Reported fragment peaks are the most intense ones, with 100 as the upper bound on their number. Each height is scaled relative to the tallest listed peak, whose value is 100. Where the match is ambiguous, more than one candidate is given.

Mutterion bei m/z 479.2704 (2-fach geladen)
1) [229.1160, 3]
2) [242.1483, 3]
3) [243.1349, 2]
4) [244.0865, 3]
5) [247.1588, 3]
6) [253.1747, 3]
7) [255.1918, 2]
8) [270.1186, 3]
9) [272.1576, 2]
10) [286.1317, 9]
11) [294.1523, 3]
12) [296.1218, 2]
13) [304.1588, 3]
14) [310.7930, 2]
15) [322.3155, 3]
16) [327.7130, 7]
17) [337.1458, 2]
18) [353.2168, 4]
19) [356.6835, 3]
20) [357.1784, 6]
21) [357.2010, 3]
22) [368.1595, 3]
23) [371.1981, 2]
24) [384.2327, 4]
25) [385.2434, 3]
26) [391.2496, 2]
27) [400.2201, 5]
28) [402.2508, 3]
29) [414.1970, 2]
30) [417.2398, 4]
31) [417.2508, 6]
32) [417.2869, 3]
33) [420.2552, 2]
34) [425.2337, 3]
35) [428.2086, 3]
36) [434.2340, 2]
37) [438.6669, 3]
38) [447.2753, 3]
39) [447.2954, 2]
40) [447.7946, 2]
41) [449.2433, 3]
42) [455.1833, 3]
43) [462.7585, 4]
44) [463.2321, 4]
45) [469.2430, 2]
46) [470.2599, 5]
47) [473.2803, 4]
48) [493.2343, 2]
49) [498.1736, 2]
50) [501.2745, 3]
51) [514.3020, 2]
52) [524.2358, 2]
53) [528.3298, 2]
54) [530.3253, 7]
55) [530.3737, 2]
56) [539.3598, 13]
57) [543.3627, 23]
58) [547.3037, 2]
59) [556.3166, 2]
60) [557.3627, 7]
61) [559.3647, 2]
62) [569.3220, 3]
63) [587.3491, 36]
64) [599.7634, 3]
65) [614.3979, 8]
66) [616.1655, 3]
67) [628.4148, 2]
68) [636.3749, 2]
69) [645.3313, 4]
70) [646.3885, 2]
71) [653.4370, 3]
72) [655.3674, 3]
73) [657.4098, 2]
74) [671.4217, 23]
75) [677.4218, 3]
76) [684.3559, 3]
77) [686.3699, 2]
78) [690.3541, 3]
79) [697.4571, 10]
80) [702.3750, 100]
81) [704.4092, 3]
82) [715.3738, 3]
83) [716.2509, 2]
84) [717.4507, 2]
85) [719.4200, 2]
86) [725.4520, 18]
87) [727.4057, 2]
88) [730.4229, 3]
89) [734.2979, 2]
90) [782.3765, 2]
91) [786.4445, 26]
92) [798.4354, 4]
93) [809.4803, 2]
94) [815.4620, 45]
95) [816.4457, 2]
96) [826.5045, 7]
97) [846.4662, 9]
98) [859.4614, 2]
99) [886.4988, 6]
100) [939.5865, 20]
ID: AALDGLIER
Match probability: 99%
Other possibilities: none found
Mods: none
Calculated monoisotopic mass: 956.5291 Da
Precursor mass error: -3.0 ppm
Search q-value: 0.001
Protein match: Nitrogen regulatory IIA protein (CCNA_03710, A0A0H3CDT8)
Location: 68-76
Precursor neutral mass: 956.526 Da
Identified fragments: 304.1588 = y2 +ER; 417.2508 = y3 +I; 530.3253 = y4 +L; 587.3491 = y5 +G; 702.3750 = y6 +D; 815.4620 = y7 +L; 886.4988 = y8 +A; 371.1981 = b4; 428.2086 = b5 +G; 400.2201 = y3-NH3; 684.3559 = y6-H2O; 798.4354 = y7-NH3; 636.3749 = b7-H2O; 470.2599 = precursor-H2O^2; 357.1784 = int(ALDG)

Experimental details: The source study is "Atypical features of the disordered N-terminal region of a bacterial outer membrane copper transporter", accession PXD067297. Sample source (organism): Caulobacter vibrioides NA1000. Conditions of this sample: strain: NA1000; medium: PYE. Protein cleavage by trypsin. Recorded on timsTOF Pro.